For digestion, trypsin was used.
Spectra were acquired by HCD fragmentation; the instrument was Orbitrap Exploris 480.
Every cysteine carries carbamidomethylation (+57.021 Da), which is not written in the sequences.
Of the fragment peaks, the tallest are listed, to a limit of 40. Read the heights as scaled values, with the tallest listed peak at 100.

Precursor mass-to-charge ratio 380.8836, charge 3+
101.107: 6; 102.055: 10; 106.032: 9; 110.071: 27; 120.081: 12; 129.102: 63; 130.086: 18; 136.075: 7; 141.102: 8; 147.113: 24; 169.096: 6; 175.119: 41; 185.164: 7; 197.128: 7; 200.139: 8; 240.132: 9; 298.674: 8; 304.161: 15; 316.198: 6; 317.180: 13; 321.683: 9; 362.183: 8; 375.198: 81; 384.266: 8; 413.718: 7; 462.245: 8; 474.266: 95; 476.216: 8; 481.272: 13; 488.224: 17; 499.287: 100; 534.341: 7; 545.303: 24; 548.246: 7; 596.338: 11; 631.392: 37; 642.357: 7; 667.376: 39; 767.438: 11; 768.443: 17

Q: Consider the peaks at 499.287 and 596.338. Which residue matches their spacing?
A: That is a gap of 97.051, so it matches proline (P) (residue mass 97.053).

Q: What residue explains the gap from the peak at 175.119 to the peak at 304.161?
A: With a residue mass of 129.043, glutamate (E) matches the gap of 129.042.

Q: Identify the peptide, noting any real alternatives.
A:
1. KALADPAVAER (99%)

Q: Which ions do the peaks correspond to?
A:
y1 +R	175.119
y2 +E	304.161
y3 +A	375.198
y4 +V	474.266
y5 +A	545.303
y6 +P	642.357
y6++	321.683
b2 +KA	200.139
b5 +LAD	499.287
b6 +P	596.338
b6++	298.674
b7 +A	667.376
b5-H2O	481.272
a1	101.107
internal PA-CO	141.102
internal PA	169.096
E immonium	102.055